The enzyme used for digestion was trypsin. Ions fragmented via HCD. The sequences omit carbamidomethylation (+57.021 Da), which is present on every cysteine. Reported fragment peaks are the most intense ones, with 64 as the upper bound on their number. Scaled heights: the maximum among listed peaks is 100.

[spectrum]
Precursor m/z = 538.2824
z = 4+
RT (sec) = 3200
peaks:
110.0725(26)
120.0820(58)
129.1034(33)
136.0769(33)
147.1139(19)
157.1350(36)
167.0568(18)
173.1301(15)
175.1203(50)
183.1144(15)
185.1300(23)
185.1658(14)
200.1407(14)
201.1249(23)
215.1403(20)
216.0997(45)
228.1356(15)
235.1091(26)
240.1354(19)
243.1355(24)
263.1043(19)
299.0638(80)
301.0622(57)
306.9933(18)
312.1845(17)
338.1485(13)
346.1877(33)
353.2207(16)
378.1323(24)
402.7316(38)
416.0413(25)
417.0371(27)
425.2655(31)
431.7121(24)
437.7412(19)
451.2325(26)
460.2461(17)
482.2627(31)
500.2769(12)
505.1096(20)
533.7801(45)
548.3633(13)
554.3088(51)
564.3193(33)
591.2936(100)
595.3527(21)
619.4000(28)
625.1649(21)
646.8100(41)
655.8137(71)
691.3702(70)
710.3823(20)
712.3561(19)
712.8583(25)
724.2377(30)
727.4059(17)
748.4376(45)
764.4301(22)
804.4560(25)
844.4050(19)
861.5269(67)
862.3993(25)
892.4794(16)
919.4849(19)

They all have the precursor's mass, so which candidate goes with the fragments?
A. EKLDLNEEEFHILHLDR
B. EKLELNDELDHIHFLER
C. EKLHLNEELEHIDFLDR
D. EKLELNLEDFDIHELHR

Candidate D, EKLELNLEDFDIHELHR.

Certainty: very strong
Fragment annotation:
  110.0725 imm H
  120.0820 imm F
  175.1203 y1
  200.1407 internal-LN-CO
  215.1403 internal-LE-CO
  228.1356 internal-LN
  235.1091 internal-DF-CO
  240.1354 b2-H2O
  243.1355 internal-LE
  263.1043 internal-DF
  312.1845 y2
  346.1877 y5^2
  353.2207 b3-H2O
  378.1323 internal-DFD
  402.7316 y6^2
  425.2655 y3
  460.2461 y7^2
  482.2627 b4-H2O
  500.2769 b4
  533.7801 y8^2
  554.3088 y4
  591.2936 y9^2
  595.3527 b5-H2O
  646.8100 y10-H2O^2
  655.8137 y10^2
  691.3702 y5
  710.3823 b6-NH3
  712.3561 y11^2
  712.8583 y11^2 M+1
  727.4059 b6
  804.4560 y6
  919.4849 y7